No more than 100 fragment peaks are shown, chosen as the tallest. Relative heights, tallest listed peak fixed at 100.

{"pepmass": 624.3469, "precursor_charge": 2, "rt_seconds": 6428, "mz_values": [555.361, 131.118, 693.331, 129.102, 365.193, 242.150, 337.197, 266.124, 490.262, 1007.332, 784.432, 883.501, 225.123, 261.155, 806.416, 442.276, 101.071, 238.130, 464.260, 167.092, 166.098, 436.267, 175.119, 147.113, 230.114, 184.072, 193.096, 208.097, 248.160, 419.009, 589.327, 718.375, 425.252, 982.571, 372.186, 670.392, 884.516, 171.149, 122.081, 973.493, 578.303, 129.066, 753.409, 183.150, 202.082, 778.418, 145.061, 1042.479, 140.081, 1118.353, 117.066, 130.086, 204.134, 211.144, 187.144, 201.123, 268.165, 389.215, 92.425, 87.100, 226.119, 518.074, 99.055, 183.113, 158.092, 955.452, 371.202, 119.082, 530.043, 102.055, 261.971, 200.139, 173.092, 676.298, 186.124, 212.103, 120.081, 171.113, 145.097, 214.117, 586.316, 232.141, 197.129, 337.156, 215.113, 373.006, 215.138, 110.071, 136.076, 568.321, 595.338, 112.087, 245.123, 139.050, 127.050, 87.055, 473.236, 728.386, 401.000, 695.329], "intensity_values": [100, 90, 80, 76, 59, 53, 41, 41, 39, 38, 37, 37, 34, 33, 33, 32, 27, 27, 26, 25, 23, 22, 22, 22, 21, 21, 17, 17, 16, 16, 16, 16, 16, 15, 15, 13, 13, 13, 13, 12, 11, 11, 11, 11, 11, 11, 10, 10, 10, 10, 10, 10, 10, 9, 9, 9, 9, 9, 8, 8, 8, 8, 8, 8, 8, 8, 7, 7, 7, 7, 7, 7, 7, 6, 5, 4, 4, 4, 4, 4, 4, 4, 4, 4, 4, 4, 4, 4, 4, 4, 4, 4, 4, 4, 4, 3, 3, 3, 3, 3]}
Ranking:
#1 [Carbamidomethyl]-HAVVNDLPLGR - 50%
#2 H[Carbamidomethyl]AVVNDLPLGR - 20%
Precursor neutral mass: 1246.679 Da
Fragment ions (best match): 87.055 (N immonium), 110.071 (H immonium), 112.087 (R-NH3 immonium), 158.092 (y1-NH3), 167.092 (a1), 175.119 (y1), 215.113 (y2-NH3), 232.141 (y2), 238.130 (a2), 266.124 (b2), 268.165 (internal PLG), 337.197 (a3), 365.193 (b3), 425.252 (y4-NH3), 436.267 (a4), 442.276 (y4), 464.260 (b4), 555.361 (y5), 578.303 (b5), 670.392 (y6), 676.298 (b6-NH3), 693.331 (b6), 778.418 (a7), 784.432 (y7), 806.416 (b7), 883.501 (y8), 982.571 (y9)

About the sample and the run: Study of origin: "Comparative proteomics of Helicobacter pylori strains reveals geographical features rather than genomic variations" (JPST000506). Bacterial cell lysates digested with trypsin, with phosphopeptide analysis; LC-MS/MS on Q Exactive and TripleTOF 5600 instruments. Conditions of this sample: organism: Helicobacter pylori. Cleavage enzyme: trypsin.